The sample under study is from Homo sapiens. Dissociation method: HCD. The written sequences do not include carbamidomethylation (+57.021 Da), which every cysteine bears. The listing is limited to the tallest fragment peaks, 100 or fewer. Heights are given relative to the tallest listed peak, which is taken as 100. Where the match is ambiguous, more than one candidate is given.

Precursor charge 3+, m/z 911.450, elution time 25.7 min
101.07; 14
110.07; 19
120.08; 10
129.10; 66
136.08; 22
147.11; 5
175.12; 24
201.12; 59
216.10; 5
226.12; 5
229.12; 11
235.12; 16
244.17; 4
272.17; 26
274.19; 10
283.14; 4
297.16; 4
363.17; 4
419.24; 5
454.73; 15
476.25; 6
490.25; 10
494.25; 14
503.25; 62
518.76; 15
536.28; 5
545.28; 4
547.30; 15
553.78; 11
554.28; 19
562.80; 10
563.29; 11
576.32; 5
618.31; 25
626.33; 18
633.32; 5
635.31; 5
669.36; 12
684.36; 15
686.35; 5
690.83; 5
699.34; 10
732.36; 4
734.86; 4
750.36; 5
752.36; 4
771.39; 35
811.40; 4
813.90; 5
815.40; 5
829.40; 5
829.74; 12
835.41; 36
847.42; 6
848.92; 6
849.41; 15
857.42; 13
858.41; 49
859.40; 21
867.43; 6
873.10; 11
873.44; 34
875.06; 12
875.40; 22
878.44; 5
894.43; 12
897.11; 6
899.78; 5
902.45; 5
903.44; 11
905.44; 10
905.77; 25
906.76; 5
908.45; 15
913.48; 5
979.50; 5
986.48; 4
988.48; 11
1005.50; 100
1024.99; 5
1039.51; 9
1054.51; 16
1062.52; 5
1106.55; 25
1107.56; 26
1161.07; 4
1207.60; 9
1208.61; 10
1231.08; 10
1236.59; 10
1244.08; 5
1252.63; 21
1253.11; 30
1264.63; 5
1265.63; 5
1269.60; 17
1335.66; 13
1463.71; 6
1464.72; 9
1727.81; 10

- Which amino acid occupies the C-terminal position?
  R (arginine).

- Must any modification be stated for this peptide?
  No.

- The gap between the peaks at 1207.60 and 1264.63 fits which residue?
  Gap: 57.03 | Match: glycine (G) | Residue mass: 57.02

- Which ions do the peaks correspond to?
  immonium Q: 101.07
immonium H: 110.07
immonium F: 120.08
immonium Y: 136.08
y1: 175.12
a2: 201.12
int GPA: 226.12
b2: 229.12
int PH: 235.12
y2: 272.17
int GPAG: 283.14
int PAGA: 297.16
int AQY: 363.17
y3: 419.24
y7++: 454.73
y8-H2O++: 494.25
y8++: 503.25
y4: 547.30
y9++: 553.78
b6: 626.33
y10++: 635.31
y5: 684.36
y11-NH3++: 690.83
y11++: 699.34
b16++: 732.36
y12++: 734.86
y6: 771.39
b17++: 813.90
y24+++: 835.41
y15++: 847.42
y25+++: 873.10
p-H2O+++: 905.44
p-NH3+++: 905.77
y7: 908.45
y8-NH3: 988.48
y8: 1005.50
b21++: 1024.99
b11: 1039.51
y9: 1106.55
y9 isotope: 1107.56
b13: 1207.60
b13 isotope: 1208.61
b24++: 1231.08
y24-NH3++: 1244.08
b14: 1264.63
b14 isotope: 1265.63
y10: 1269.60
b15: 1335.66
b16: 1463.71
b16 isotope: 1464.72
b18: 1727.81

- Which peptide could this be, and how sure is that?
  DLPSGRPGTTGPAGAQYTPHSHQFPR (almost certain, 99%)